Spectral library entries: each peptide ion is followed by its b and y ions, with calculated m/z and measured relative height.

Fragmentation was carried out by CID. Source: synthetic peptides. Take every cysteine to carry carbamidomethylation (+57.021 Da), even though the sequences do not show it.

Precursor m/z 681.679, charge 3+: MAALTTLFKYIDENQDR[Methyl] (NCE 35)
203.085 4 b2
274.122 16 b3
304.162 3 y2
387.206 9 b4
395.670 3 y6++
432.220 4 y3
452.212 3 y7++
488.254 5 b5
489.278 3 b9++
533.744 3 y8++
546.263 13 y4
570.810 12 b10++
589.301 5 b6
597.791 6 y9++
627.352 7 b11++
671.325 23 y10++
675.306 9 y5
702.385 5 b7
727.867 14 y11++
749.387 4 b13++
778.391 42 y12++
790.333 40 y6
806.408 3 b14++
828.915 96 y13++
849.454 4 b8
870.437 5 b15++
885.457 37 y14++
903.417 6 y7
920.976 100 y15++
927.951 2 b16++
956.494 35 y16++
977.549 3 b9
1066.480 3 y8
1140.612 12 b10
1253.696 3 b11
1368.723 1 b12

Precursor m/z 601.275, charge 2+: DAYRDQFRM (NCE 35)
306.159 1 y2
453.228 3 y3
506.236 8 b4
508.243 3 y7++
526.749 13 b8++
543.761 100 y8++
581.286 27 y4
621.263 27 b5
696.313 7 y5
749.321 3 b6
896.390 4 b7

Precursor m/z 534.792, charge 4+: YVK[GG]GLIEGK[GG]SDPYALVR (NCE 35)
175.119 2 y1
194.139 2 y3++
229.658 6 y4++
263.139 7 b2
274.187 17 y2
338.195 4 b5++
359.716 100 y6++
387.271 51 y3
388.212 12 y9+++
394.737 20 b6++
417.229 5 y7++
450.233 19 y11+++
458.309 97 y4
459.258 58 b7++
460.745 13 y8++
473.581 8 b11+++
487.769 28 b8++
505.277 4 b3
505.932 12 b12+++
544.630 7 y14+++
560.286 9 b13+++
562.298 2 b4
581.814 7 y9++
583.965 36 b14+++
608.838 14 b9++
610.325 94 y10++
621.372 11 y5
625.343 52 y15+++
652.354 3 b10++
658.365 4 y16+++
674.846 39 y11++
675.382 82 b5
709.867 52 b11++
718.425 8 y6
731.388 9 y12++
758.394 16 b12++
788.466 18 b6
833.452 5 y7
839.925 31 b13++
875.444 16 b14++
917.509 2 b7
920.484 2 y8

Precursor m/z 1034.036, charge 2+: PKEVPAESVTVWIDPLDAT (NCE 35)
454.266 6 b4
516.266 33 y5
622.356 1 b6
631.293 14 y6
744.377 4 y7
751.398 6 b7
776.406 6 b14++
824.933 2 b15++
838.430 4 b8
881.475 3 b16++
930.457 72 y8
937.499 17 b9
938.988 22 b17++
974.507 11 b18++
985.509 2 y18++
1130.573 4 y10
1137.615 100 b11
1316.673 2 y12
1323.694 13 b12
1436.778 29 b13
1551.805 44 b14
1613.806 8 y15

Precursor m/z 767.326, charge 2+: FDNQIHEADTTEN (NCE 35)
262.103 3 y2
363.151 13 y3
377.146 1 b3
464.199 6 y4
505.204 3 b4
579.226 8 y5
586.254 6 b10++
618.288 26 b5
636.778 16 b11++
650.263 3 y6
693.792 9 y12++
701.299 100 b12++
755.347 3 b6
884.390 9 b7
916.364 21 y8
955.427 39 b8
1029.448 6 y9
1070.454 41 b9
1157.507 1 y10
1171.501 41 b10
1271.550 2 y11
1272.549 21 b11
1401.592 3 b12

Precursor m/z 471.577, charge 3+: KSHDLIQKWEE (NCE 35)
148.060 13 y1
234.614 7 b4++
277.103 4 y2
291.156 29 b5++
347.698 100 b6++
353.193 4 b3
360.172 11 y5++
411.727 17 b7++
416.714 36 y6++
463.182 7 y3
568.814 15 b9++
581.304 37 b5
591.277 28 y4
599.299 2 y9++
633.336 55 b10++
642.815 10 y10++
694.388 13 b6
719.336 91 y5
822.447 5 b7
832.420 19 y6
945.504 3 y7

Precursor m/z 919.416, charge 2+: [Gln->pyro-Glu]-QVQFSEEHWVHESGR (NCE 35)
319.172 21 y3
339.166 35 b3
435.714 1 y7++
448.215 20 y4
486.235 18 b4
504.244 2 y8++
568.765 6 y9++
573.267 8 b5
585.274 100 y5
633.286 3 y10++
676.803 18 y11++
684.342 77 y6
695.812 2 b11++
702.309 2 b6
750.337 22 y12++
760.334 2 b12++
803.850 1 b13++
814.366 5 y13++
831.352 5 b7
832.360 4 b14++
863.900 4 y14++
870.422 86 y7
968.411 48 b8
1007.481 65 y8
1136.523 32 y9
1154.490 41 b9
1253.559 49 b10
1265.566 12 y10
1352.598 15 y11
1390.617 14 b11
1499.666 4 y12
1519.660 14 b12
1606.692 2 b13
1663.714 1 b14

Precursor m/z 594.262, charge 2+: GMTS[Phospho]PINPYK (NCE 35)
189.069 3 b2
290.117 4 b3
310.176 3 y2
366.208 2 y6++
407.229 52 y3
457.115 4 b4
500.231 100 y8++
521.272 22 y4
554.168 3 b5
565.751 25 y9++
634.356 1 y5
667.252 6 b6
731.409 21 y6
781.295 9 b7
898.407 12 y7
999.455 9 y8
1041.411 4 b9

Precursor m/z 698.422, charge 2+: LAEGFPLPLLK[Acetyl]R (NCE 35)
314.171 2 b3
345.224 2 y2
439.795 5 y7++
458.309 3 y3
513.329 3 y8++
518.261 27 b5
541.840 3 y9++
606.361 9 y10++
615.314 2 b6
641.880 3 y11++
668.445 21 y5
728.398 7 b7
781.529 2 y6
878.582 100 y7
938.535 2 b9
1025.651 3 y8
1051.619 3 b10
1082.672 5 y9
1221.724 2 b11

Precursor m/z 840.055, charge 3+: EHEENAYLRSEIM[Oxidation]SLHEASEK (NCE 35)
267.109 8 b2
276.155 3 y2
350.667 3 y6++
363.187 8 y3
396.151 10 b3
407.209 3 y7++
434.225 13 y4
437.172 5 b7++
450.725 6 y8++
524.242 9 y9++
525.194 6 b4
563.267 15 y5
571.765 5 b9++
580.784 11 y10++
615.281 4 b10++
639.237 5 b5
645.306 8 y11++
679.802 5 b11++
700.326 39 y6
710.274 19 b6
736.344 10 b12++
766.872 35 y13++
809.862 14 b13++
813.410 81 y7
823.414 85 y14++
873.337 11 b7
900.442 15 y8
904.946 15 y15++
909.920 9 b15++
940.465 14 y16++
978.449 8 b16++
986.421 4 b8
997.486 51 y17++
1042.971 8 b17++
1047.478 20 y9
1062.007 47 y18++
1078.489 15 b18++
1122.005 1 b19++
1126.529 100 y19++
1142.522 5 b9
1160.562 13 y10
1186.527 19 b20++
1195.058 6 y20++
1229.555 3 b10
1376.636 3 y12
1532.737 3 y13